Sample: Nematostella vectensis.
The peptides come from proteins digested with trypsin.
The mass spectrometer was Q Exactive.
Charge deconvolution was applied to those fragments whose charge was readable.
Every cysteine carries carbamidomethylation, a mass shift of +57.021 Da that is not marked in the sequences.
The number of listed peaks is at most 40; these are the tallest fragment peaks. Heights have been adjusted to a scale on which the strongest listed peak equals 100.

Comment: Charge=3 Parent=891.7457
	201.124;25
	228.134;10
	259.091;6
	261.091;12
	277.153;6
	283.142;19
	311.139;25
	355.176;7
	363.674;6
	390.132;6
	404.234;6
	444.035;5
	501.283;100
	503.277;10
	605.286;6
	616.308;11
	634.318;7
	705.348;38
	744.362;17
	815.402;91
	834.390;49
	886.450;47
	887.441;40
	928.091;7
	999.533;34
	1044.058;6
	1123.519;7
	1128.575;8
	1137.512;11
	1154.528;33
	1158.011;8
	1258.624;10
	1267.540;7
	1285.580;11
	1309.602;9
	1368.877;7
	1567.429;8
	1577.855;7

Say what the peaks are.
404.234 = y3+ +WAK, 501.283 = y4+ +P, 616.308 = y5+ +D, 744.362 = y6+ +Q, 815.402 = y7+ +A, 886.450 = y8+ +A, 999.533 = y9+ +I, 1128.575 = y10+ +E, 311.139 = b2+ +YF, 1154.528 = b10+, 1285.580 = b11+ +M, 201.124 = y2-NH3+, 1123.519 = y20-H2O++, 1137.512 = b10-NH3+, 283.142 = a2+, 228.134 = internal NL, 259.091 = internal EE, 261.091 = internal ME, 355.176 = internal PWA, 390.132 = internal MEE

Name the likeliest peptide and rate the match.
1. YFVTESNLEAMMEEIAAQDPWAK, almost certain

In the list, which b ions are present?
b2, b10 and b11.

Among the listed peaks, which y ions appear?
y3, y4, y5, y6, y7, y8, y9 and y10.

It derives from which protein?
Protein kintoun (NEMVEDRAFT_v1g211205, A7SEW3), residues 622 to 644.

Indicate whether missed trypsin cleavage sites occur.
The peptide contains none.